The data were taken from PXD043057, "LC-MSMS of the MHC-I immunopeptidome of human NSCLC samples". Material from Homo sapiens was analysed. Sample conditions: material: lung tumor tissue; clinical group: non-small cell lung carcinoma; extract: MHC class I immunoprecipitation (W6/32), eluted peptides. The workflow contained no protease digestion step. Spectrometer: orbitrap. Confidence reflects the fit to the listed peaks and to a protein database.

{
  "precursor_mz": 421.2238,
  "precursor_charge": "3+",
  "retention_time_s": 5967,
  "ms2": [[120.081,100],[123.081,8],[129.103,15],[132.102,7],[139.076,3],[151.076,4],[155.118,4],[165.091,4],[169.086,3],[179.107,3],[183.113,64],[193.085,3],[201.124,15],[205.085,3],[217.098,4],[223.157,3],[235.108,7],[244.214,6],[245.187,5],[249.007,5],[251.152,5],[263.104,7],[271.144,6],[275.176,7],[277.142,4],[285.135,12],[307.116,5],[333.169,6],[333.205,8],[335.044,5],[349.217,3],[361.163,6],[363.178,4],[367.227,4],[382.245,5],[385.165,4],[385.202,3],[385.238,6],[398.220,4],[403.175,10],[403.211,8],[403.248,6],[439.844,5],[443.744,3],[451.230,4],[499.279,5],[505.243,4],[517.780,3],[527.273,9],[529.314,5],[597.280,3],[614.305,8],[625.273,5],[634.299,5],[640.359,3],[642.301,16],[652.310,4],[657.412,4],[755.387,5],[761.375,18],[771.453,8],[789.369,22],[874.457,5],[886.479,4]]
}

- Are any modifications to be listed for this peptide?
  No modifications to list.

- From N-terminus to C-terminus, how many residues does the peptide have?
  Peptide length = 10 residues.

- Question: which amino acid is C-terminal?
  Residue: leucine or isoleucine (L/I).

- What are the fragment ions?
  120.08	immonium F
201.12	a2
527.27	int. NKFH
771.45	y6
132.10	y1
382.25	y3
245.19	y2
529.31	y4
398.22	int. FHI
657.41	y5
886.48	y7
505.24	int. FDNK
443.74	y7(2+)

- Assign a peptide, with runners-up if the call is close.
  {"EVFDNKFHII": 0.99}

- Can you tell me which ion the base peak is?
  The ion immonium F gives the peak at m/z 120.081; it corresponds to the immonium ion of phenylalanine.

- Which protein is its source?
  CD9 antigen (CD9, P21926), residues 187 to 196.

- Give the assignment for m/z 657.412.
  m/z 657.412 is labelled y5, which refers to the last 5 residues (KFHII), charge 1+.

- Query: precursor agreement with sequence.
  The calculated m/z is 421.2240, so the error is -0.6 ppm.